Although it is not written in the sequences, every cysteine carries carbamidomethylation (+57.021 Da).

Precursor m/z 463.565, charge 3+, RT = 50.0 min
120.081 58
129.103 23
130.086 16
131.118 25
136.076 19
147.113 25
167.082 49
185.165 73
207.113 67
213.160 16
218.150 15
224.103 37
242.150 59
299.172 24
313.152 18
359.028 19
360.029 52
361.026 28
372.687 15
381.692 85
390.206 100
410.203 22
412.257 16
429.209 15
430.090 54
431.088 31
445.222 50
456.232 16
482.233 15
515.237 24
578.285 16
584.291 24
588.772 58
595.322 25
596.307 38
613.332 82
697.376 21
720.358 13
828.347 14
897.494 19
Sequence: LVFGDHIEEMAK
Assignment confidence: high, 99%
Modifications: none | Elemental formula: C62H97N15O19S | Theoretical neutral mass: 1387.6806 Da | Share of listed intensity explained: 26% | Cleavages seen: 7 of 11 | Measured neutral mass: 1387.673 Da
Explained peaks: {"147.113": "y1", "218.150": "y2", "720.358": "y6", "429.209": "y7++", "515.237": "y9++", "588.772": "y10++", "213.160": "b2", "456.232": "b8++", "129.103": "y1-H2O", "130.086": "y1-NH3", "185.165": "a2", "120.081": "F immonium"}

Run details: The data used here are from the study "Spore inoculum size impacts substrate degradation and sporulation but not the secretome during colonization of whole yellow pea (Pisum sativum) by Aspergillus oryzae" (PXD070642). Species listed for the study: Lathyrus oleraceus and Aspergillus oryzae RIB40. The study asks how spore inoculum size affects solid-state fermentation of whole yellow pea by Aspergillus oryzae, grown for 7 days. Aqueous extracts of colonized peas from different inoculum sizes were compared by secretome proteomics, alongside enzyme assays, colonization, biomass loss and sporulation. Cleaved with trypsin. Mass spectrometer used: Orbitrap Exploris 480.